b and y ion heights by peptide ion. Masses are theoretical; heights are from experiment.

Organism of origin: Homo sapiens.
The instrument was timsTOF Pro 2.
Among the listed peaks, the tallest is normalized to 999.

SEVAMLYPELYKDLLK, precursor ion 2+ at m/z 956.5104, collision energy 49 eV
316.150	712	b3
387.187	999	b4
488.308	861	y4
518.228	787	b5
616.403	974	y5
631.312	612	b6
779.466	986	y6
794.375	712	b7
892.550	699	y7
1118.646	649	y9
1281.709	799	y10
1394.793	599	y11
1525.833	549	y12

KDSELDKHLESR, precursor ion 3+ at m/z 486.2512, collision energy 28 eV
321.172	425	y5 2+
331.161	109	b3
385.219	982	y6 2+
391.194	287	y3
442.733	890	y7 2+
499.275	109	y8 2+
504.278	517	y4
598.301	999	b10 2+
607.312	362	y10 2+
641.337	448	y5
641.817	505	b11 2+
664.826	339	y11 2+
688.315	597	b6
769.432	270	y6
884.458	678	y7
997.543	379	y8

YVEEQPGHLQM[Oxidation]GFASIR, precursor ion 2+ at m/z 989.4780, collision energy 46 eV
392.182	858	b3
649.283	318	b5
650.362	495	y6
746.336	619	b6
925.456	999	y8
940.416	186	b8
1038.540	380	y9
1329.673	80	y12
1457.732	407	y13

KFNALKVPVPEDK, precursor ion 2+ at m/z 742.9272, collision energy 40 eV
390.214	406	b3
391.182	562	y3
488.235	726	y4
574.335	999	b5
684.356	554	y6
702.430	398	b6
783.425	570	y7
801.498	749	b7
898.551	406	b8
911.520	835	y8
997.619	297	b9
1024.604	382	y9
1095.641	515	y10
1209.684	445	y11
1223.715	297	b11
1338.742	578	b12
1356.752	991	y12

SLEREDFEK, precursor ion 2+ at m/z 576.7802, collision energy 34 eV
423.224	620	y3
486.267	916	b4
538.251	435	y4
615.310	490	b5
667.293	629	y5
730.337	999	b6
823.394	361	y6
877.405	490	b7
952.437	611	y7
1006.448	796	b8

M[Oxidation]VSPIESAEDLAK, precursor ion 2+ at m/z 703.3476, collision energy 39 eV
218.150	616	y2
331.234	436	y3
334.143	421	b3
646.341	368	y6
733.373	315	y7
862.415	368	y8
975.499	255	y9
1072.552	999	y10
1075.461	150	b10
1159.584	338	y11

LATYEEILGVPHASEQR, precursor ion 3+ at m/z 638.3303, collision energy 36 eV
303.178	679	y2
364.178	759	y6 2+
412.704	740	y7 2+
449.239	530	b4
462.238	148	y8 2+
519.252	308	y4
547.291	845	y10 2+
590.289	333	y5
603.833	475	y11 2+
668.354	623	y12 2+
727.348	419	y6
732.876	999	y13 2+
741.385	130	b14 2+
824.401	555	y7
864.931	512	y15 2+
900.450	345	y16 2+
923.469	321	y8
980.491	691	y9
1093.575	481	y10
1206.659	185	y11

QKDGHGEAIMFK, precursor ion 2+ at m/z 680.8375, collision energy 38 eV
294.181	753	y2
425.222	999	y3
538.306	432	y4
609.343	241	y5
738.385	321	y6
752.332	256	b7
795.407	231	y7
823.369	402	b8
932.466	156	y8
936.453	246	b9
989.487	286	y9
1067.494	135	b10
1104.514	251	y10
1214.562	301	b11
1232.609	221	y11

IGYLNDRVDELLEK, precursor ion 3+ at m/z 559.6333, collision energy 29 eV
501.285	848	y8 2+
615.820	383	y10 2+
644.830	52	b11 2+
672.362	395	y11 2+
753.894	621	y12 2+
782.404	999	y13 2+
1175.569	256	b10

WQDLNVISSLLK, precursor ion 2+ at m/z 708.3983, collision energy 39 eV
759.497	863	y7
873.540	420	y8
956.484	624	b8
986.624	363	y9
1101.651	999	y10
1229.710	897	y11